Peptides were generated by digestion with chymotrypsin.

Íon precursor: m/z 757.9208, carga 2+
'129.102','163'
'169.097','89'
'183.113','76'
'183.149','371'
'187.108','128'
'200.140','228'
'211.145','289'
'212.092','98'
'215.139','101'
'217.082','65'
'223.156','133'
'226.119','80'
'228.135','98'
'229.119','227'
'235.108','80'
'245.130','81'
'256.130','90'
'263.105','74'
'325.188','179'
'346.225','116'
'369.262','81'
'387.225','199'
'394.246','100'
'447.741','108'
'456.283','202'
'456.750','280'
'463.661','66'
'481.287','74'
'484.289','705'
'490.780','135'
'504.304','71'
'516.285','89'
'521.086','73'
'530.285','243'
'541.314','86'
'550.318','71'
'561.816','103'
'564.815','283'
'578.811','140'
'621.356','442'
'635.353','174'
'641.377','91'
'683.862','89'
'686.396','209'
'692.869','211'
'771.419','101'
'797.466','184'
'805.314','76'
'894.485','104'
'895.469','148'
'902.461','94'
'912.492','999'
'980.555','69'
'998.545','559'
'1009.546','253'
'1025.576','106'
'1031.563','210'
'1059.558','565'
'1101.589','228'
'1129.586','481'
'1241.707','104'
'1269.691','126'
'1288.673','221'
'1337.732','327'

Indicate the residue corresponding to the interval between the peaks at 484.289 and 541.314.
That is a gap of 57.025, so it matches glycine (G) (residue mass 57.021).

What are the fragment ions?
456.283: y_4 | 1031.563: y_9 | 516.285: y_9^2+ | 369.262: b_3 +RIV | 484.289: b_4 +D | 541.314: b_5 +G | 797.466: b_7 +QK | 912.492: b_8 +D | 456.750: b_8^2+ | 1059.558: b_9 +F | 530.285: b_9^2+ | 578.811: b_10^2+ +P | 1269.691: b_11 +I | 635.353: b_11^2+ | 228.135: y_2-H2O | 229.119: y_2-NH3 | 894.485: b_8-H2O | 895.469: b_8-NH3 | 447.741: b_8-H2O^2+ | 683.862: b_12-NH3^2+ | 1241.707: a_11 | 325.188: internal PIN

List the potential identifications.
RIVDGQKDFPINL
Confidence: 0.99
Competing matches: none